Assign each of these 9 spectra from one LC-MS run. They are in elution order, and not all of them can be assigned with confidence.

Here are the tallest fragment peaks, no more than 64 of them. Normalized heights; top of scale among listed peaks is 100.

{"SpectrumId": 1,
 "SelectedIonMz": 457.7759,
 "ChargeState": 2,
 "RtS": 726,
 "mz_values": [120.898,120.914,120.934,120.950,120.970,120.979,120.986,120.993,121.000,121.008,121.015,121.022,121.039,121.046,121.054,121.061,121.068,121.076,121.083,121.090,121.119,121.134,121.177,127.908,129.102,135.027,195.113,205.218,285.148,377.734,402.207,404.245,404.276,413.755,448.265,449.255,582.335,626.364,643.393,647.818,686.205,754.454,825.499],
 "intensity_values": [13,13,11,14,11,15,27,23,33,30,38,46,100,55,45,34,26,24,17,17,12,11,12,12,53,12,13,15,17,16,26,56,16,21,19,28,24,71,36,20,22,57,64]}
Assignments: none made
Match: none found

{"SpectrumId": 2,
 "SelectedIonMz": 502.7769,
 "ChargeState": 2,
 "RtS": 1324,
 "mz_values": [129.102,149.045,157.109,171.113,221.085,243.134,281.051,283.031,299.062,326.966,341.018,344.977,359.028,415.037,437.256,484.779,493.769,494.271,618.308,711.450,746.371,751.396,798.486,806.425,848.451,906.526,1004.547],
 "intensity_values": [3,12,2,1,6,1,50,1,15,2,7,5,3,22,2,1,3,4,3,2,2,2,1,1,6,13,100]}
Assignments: 493.769 [p-H2O++]; 494.271 [p-NH3++]; 751.396 [y7+]; 798.486 [b7+]; 848.451 [y8+]; 1004.547 [p+]
Match: RPPPPRPGM
Probability correct: 0.75

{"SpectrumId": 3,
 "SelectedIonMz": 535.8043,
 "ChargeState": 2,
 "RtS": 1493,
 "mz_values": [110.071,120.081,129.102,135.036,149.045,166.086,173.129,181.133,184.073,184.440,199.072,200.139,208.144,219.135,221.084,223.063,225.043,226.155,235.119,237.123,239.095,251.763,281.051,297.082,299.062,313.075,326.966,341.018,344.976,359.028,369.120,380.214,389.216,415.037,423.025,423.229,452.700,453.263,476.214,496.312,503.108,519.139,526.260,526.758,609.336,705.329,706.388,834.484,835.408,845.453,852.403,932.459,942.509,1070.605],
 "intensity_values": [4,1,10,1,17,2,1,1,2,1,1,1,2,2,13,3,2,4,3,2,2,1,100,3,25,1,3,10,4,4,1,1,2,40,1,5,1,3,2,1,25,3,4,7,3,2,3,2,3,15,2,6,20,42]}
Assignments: 110.071 [imm(H)]; 120.081 [imm(F)]; 166.086 [y1+]; 208.144 [b2-H2O+]; 226.155 [b2+]; 380.214 [b7-H2O++]; 389.216 [b7++]; 423.229 [y7++]; 453.263 [b8++]; 845.453 [y7+]; 942.509 [y8+]; 1070.605 [p+]
Match: KPHVDSIKF
Probability correct: 0.80

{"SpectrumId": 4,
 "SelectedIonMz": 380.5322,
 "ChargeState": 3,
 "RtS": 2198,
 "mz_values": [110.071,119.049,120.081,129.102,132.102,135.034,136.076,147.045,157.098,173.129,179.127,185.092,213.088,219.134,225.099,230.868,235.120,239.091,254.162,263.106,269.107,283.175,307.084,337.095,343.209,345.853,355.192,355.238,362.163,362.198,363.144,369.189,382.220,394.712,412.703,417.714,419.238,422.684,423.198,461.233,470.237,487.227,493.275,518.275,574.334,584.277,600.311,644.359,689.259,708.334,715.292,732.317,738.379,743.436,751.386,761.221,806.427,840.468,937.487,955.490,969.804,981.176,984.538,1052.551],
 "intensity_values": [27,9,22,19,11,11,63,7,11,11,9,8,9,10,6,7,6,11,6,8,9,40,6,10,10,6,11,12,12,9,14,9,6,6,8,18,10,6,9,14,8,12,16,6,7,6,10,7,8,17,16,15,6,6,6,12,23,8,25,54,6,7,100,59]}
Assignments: 110.071 [imm(H)]; 132.102 [y1+]; 157.098 [a2+]; 185.092 [b2+]; 219.134 [y2+]; 461.233 [b8++]; 487.227 [int DTNR]; 584.277 [int PDTNR]; 840.468 [y7+]; 937.487 [y8-H2O+]; 955.490 [y8+]; 1052.551 [y9+]
Match: SPDTNRIHSL
Probability correct: 0.90
Source protein: Kinesin-like protein KIF27 (KIF27, Q86VH2)
Order not shown by the fragments: T4-H8

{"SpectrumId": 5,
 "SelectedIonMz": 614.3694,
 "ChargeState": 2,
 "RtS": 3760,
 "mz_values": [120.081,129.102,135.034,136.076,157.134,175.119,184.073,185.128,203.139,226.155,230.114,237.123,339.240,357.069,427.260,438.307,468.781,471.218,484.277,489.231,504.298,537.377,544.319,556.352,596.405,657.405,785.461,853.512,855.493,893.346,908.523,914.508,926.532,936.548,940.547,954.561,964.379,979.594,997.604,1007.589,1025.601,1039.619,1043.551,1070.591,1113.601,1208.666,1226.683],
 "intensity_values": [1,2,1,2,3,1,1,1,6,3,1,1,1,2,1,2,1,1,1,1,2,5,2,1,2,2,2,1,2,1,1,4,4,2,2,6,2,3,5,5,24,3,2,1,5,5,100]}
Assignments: 185.128 [y2-H2O+]; 203.139 [y2+]; 226.155 [b2+]; 339.240 [b3+]; 427.260 [b8++]; 438.307 [b4+]; 468.781 [b9-H2O++]; 504.298 [b10-H2O++]; 537.377 [b5+]; 853.512 [b8+]; 936.548 [b9-H2O+]; 954.561 [b9+]; 997.604 [a10+]; 1007.589 [b10-H2O+]; 1025.601 [b10+]
Match: PKLVVSTQTALA
Probability correct: 0.98
Source protein: Albumin (ALB, P02769)
Order not shown by the fragments: P1-K2, S6-Q8, L11-A12

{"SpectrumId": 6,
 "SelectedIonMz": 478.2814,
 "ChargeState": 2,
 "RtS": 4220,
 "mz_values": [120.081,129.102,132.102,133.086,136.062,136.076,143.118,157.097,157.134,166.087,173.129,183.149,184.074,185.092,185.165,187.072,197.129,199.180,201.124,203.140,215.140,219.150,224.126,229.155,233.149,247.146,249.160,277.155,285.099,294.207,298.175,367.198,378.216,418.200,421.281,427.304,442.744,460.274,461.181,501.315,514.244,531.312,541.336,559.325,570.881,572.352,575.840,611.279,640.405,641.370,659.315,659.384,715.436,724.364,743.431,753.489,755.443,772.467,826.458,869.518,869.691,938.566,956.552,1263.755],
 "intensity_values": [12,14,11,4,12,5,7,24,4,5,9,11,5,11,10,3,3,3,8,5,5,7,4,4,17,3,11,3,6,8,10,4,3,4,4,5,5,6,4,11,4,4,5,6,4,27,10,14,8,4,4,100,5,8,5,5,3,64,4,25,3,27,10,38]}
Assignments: none made
Match: none found

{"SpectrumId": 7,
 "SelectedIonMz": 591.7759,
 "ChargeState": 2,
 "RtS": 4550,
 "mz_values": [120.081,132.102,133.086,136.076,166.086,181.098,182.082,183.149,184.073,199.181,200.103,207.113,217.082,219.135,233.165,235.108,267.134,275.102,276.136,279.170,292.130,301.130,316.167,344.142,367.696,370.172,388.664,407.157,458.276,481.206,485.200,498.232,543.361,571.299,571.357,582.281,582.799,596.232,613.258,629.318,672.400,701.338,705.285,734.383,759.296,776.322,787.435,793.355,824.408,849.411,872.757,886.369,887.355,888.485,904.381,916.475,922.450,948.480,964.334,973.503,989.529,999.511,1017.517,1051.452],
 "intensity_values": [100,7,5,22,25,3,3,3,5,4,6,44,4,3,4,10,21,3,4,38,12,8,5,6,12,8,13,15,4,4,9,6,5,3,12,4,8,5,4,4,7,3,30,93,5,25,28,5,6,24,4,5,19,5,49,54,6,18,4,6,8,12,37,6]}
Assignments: 120.081 [imm(F)]; 132.102 [y1+]; 136.076 [imm(Y)]; 275.102 [b2-NH3+]; 279.170 [y2+]; 292.130 [b2+]; 370.172 [int PSNA]; 407.157 [b3+]; 498.232 [int PSNAQ]; 705.285 [b6+]; 759.296 [b7-NH3+]; 776.322 [b7+]; 886.369 [b8-H2O+]; 887.355 [b8-NH3+]; 904.381 [b8+]; 1051.452 [b9+]
Match: YQDPSNAQFL
Probability correct: 0.95
Source protein: NSFL1 cofactor p47 (NSFL1C, Q9UNZ2)
Order not shown by the fragments: Y1-Q2, P4-N6

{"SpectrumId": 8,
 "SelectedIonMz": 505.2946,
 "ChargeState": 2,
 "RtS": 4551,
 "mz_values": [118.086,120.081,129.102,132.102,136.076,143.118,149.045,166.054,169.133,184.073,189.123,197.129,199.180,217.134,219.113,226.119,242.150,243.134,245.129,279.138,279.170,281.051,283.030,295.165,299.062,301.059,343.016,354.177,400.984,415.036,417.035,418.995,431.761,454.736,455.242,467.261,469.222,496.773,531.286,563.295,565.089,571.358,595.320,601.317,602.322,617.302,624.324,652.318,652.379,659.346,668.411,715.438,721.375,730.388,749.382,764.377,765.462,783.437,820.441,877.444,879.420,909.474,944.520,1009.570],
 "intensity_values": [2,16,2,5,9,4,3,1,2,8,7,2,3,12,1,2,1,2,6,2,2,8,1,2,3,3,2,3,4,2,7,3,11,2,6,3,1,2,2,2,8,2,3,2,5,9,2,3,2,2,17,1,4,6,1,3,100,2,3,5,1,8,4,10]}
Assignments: 120.081 [imm(F)]; 132.102 [y1+]; 169.133 [int PV-CO]; 197.129 [int PV]; 217.134 [a2+]; 245.129 [b2+]; 431.761 [y8++]; 571.358 [y5+]; 668.411 [y6+]; 765.462 [y7+]
Match: FPPPVSPRL
Probability correct: 0.90
Source protein: E3 ubiquitin-protein ligase CBL-B (CBLB, Q13191)
Order not shown by the fragments: V5-R8

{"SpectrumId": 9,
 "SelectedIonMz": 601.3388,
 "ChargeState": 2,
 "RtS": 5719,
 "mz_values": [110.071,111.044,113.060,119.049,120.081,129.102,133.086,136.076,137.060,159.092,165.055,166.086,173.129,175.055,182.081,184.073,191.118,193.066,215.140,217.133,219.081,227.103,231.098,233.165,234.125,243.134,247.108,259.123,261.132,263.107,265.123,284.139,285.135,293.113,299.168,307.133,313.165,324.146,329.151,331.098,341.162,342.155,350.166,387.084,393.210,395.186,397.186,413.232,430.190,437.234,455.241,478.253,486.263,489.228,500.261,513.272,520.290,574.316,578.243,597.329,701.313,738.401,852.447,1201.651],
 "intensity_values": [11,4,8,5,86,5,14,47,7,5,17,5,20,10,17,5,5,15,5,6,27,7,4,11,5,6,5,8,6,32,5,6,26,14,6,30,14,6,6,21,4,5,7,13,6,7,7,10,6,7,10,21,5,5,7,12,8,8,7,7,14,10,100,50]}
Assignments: none made
Match: none found

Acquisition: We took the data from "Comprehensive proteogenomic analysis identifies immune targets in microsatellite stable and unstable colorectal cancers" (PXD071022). The sample originates from Homo sapiens. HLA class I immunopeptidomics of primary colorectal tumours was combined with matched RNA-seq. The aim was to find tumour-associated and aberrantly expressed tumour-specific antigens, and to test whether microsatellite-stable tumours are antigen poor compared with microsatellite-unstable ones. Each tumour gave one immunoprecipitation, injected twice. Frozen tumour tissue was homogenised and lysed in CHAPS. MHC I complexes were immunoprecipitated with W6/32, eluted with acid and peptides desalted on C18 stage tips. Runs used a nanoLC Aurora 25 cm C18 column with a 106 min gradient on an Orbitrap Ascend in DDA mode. Conditions of this sample: material: primary tumor tissue (colon); clinical group: colorectal adenocarcinoma; extract: HLA class I peptides (W6/32 immunoprecipitation). These are peptides measured without any protease digest. These spectra were measured on Orbitrap Ascend.